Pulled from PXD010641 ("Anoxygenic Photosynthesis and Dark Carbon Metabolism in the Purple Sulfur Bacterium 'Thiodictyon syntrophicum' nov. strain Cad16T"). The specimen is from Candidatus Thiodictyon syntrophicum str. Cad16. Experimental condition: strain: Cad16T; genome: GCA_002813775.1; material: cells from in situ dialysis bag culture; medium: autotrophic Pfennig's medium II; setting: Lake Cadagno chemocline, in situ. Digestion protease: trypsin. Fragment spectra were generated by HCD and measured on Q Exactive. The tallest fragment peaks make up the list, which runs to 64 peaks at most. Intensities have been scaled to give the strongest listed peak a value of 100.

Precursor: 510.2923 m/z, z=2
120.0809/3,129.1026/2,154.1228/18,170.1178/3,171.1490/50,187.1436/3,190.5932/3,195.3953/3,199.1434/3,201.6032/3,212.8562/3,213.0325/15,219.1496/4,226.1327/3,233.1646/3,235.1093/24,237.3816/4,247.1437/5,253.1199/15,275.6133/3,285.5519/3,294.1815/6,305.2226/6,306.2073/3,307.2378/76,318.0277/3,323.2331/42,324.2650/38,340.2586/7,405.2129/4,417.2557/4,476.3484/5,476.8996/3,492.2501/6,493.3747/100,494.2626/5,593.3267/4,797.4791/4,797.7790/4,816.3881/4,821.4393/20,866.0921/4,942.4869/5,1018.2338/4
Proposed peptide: VVDIVAEFK
Certainty: 98%
Lower-ranked matches: nothing close
PTMs: none; Mass error: +0.1 ppm; Share of listed intensity explained: 18%; Backbone bonds with an ion: 4 of 8; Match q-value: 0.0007; Species: Candidatus Thiodictyon; Observed mass: 1018.570 Da; Order not fixed by the main ion series: D3-I4, A6-E7, F8-K9
Fragment ions:
120.0809 → imm. F
129.1026 → y1-H2O+
171.1490 → a2+
199.1434 → b2+
294.1815 → y2+
405.2129 → y3-H2O+
494.2626 → y4+
593.3267 → y5+
821.4393 → y7+